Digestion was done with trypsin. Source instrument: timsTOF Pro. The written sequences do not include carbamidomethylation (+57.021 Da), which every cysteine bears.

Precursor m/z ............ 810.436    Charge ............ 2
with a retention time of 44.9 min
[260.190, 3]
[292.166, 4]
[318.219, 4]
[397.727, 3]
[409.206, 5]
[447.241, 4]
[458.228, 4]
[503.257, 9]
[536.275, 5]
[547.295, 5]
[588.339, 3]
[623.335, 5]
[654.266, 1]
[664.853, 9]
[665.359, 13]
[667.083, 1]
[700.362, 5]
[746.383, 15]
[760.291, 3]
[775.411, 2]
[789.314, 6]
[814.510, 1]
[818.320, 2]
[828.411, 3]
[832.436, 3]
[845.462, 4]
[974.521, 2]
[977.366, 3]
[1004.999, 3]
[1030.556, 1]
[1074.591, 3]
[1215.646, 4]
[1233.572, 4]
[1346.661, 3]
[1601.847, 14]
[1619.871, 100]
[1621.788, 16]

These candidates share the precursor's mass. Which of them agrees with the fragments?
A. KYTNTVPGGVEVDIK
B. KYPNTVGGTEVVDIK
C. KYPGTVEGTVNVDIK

C

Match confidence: high
Fragment ions: 292.166 [b(2)] | 458.228 [b(9)-H2O^2+] | 547.295 [b(5)] | 588.339 [y(5)] | 623.335 [b(12)^2+] | 664.853 [y(13)^2+] | 665.359 [y(13)^2+ isotope] | 746.383 [y(14)^2+] | 775.411 [b(7)] | 832.436 [b(8)] | 845.462 [y(8)] | 974.521 [y(9)] | 1619.871 [precursor]